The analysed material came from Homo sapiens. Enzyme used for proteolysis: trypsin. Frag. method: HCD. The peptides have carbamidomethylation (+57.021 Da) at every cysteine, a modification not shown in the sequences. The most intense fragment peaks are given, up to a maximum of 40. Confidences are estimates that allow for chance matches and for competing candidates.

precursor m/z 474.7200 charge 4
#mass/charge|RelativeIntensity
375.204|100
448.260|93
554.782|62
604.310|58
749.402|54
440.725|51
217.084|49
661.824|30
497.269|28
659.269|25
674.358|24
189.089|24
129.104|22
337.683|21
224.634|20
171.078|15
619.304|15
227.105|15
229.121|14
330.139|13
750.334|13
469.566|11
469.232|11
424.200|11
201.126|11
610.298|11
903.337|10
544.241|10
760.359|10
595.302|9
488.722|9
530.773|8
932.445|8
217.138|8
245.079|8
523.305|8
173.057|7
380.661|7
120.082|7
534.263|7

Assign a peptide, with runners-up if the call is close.
DGKDQDEDLMPEYKGR
Confidence: 0.99
Other contenders: n/a

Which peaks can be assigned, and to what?
ion	m/z
y6^2	375.204
y9^2	554.782
y6	749.402
y7^2	440.725
int(DE-CO)	217.084
y8^2	497.269
b6	659.269
y10^2	619.304
int(PE)	227.105
int(DL)	229.121
b6^2	330.139
int(DL-CO)	201.126
y10-H2O^2	610.298
b8	903.337
b5	544.241
int(DE)	245.079
y4	523.305
b2	173.057

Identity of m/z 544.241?
m/z 544.241 is due to b5, that is, the first 5 residues (DGKDQ), charge 1+.